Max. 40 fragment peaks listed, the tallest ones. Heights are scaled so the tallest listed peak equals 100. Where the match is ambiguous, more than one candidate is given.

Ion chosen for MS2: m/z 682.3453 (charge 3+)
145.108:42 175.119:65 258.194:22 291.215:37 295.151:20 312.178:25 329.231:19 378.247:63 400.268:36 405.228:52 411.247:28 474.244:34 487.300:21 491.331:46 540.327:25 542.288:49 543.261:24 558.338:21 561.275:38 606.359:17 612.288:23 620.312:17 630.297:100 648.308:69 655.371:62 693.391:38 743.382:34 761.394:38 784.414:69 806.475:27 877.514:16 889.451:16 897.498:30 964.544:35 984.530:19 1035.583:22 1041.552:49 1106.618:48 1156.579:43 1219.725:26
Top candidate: (itraq4)-SQGGSSLQDGSLELMVHR
Conf.: confident, 99%
Could also be: none
Mods: an iTRAQ 4-plex tag on the N-terminus; Formula: C81[13C]3H141N26[15N]O30S; Theoretical neutral mass: 2044.0129 Da; Precursor error: +0.6 ppm; Bond coverage: 14 of 17; Protein: Lysosomal alpha-mannosidase (Man2b1, O09159); Measured neutral mass: 2044.014 Da; Stretches of unproven order: S1-G4
Peak assignments: 145.108 = intact tag, 175.119 = y1, 295.151 = y2-NH3, 312.178 = y2, 411.247 = y3, 474.244 = b4, 542.288 = y4, 543.261 = b5-H2O, 561.275 = b5, 620.312 = a6, 630.297 = b6-H2O, 648.308 = b6, 655.371 = y5, 743.382 = b7-H2O, 761.394 = b7, 784.414 = y6, 889.451 = b8, 897.498 = y7, 984.530 = y8, 1041.552 = y9, 1156.579 = y10

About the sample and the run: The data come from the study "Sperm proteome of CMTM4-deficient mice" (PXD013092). The sample was taken from Mus musculus. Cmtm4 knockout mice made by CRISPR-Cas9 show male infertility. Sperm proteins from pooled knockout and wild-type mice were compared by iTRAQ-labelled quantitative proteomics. Sample details: material: sperm; itraq mix: Cmtm4 knockout and wild type. Protein cleavage by trypsin. The data come from Q Exactive.